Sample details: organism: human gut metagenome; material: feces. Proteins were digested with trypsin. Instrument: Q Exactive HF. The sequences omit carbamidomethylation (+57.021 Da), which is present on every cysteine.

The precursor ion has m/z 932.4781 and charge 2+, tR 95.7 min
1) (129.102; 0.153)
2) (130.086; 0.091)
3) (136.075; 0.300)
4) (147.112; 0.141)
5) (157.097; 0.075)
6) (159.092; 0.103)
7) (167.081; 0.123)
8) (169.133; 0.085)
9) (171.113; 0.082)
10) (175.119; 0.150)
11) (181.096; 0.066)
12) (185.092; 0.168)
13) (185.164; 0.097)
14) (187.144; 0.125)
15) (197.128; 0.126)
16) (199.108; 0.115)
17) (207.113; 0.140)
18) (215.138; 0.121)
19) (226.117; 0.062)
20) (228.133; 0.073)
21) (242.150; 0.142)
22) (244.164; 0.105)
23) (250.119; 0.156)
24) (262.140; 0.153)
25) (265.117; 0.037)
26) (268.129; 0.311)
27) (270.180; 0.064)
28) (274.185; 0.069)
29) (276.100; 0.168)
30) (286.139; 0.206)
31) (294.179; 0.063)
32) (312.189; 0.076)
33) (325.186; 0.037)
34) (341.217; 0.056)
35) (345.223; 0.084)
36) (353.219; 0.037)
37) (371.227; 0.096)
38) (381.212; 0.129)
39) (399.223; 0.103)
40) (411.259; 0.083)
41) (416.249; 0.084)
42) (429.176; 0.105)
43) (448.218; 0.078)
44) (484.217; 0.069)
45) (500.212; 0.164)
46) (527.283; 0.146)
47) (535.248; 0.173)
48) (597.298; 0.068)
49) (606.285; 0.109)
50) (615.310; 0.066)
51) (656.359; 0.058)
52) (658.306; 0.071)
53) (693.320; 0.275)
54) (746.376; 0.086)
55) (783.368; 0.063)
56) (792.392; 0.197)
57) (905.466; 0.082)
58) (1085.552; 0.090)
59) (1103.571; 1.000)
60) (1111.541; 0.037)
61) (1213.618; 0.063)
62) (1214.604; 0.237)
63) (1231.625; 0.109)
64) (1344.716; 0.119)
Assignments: 147.112 y1 +K | 262.140 y2 +D | 448.218 y3 +W | 535.248 y4 +S | 606.285 y5 +A | 693.320 y6 +S | 792.392 y7 +V | 905.466 y8 +I | 1103.571 y10 +PT | 1231.625 y11 +Q | 1344.716 y12 +L | 129.102 y1-18 | 130.086 y1-17 | 1085.552 y10-18 | 1213.618 y11-18 | 1214.604 y11-17 | 615.310 b6-18 | 207.113 a2 | 268.129 int PST-18 | 286.139 int PST | 294.179 int PTI-18 | 312.189 int PTI | 371.227 int IVSA | 399.223 int PSTL | 411.259 int PTIV | 527.283 int PSTLQ | 159.092 immonium W
Interpretation: FSPSTLQPTIVSASWDK
Probability correct: 0.99
Could also be: none in contention
Modifications: none
Chemical formula: C85H130N20O27
Calculated monoisotopic mass: 1862.9414 Da
Share of listed intensity explained: 55%
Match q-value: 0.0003
Order not shown by the fragments: F1-T5, P8-T9